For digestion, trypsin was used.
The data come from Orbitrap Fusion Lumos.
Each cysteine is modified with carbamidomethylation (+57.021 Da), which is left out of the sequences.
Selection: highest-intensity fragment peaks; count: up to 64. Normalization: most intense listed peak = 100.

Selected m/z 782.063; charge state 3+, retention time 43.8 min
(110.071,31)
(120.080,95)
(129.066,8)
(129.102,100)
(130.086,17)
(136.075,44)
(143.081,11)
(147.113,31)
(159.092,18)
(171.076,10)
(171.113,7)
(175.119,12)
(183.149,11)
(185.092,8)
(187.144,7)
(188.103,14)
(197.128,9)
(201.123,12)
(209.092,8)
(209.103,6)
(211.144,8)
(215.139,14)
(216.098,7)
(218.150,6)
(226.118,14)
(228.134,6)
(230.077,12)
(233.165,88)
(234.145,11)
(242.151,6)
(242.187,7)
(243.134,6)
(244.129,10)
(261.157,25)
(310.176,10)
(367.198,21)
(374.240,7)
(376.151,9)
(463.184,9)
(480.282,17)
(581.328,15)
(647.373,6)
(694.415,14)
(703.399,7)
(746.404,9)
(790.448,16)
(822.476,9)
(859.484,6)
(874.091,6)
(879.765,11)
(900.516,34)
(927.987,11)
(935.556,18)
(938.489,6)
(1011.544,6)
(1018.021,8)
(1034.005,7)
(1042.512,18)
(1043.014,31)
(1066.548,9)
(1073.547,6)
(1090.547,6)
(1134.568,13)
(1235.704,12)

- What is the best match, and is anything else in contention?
  FIDDSDSNSKNSVLQITLGYK
Est. probability: 99%
Alternatives: n/a

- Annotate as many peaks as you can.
  120.080: F immonium
129.102: y1-H2O
130.086: y1-NH3
136.075: Y immonium
147.113: y1
171.113: internal-LG
187.144: internal-IT-CO
197.128: internal-IT-H2O
215.139: internal-IT
233.165: a2
242.151: internal-LQ
261.157: b2
310.176: y2
367.198: y3
480.282: y4
581.328: y5
694.415: y6
822.476: y7
935.556: y8
1034.005: y19-NH3²⁺
1042.512: y19²⁺
1043.014: y19²⁺ 13C
1235.704: y11

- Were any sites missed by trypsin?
  The sequence shows 1: after K10.

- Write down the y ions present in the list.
  y1, y2, y3, y4, y5, y6, y7, y8, y11 and y19.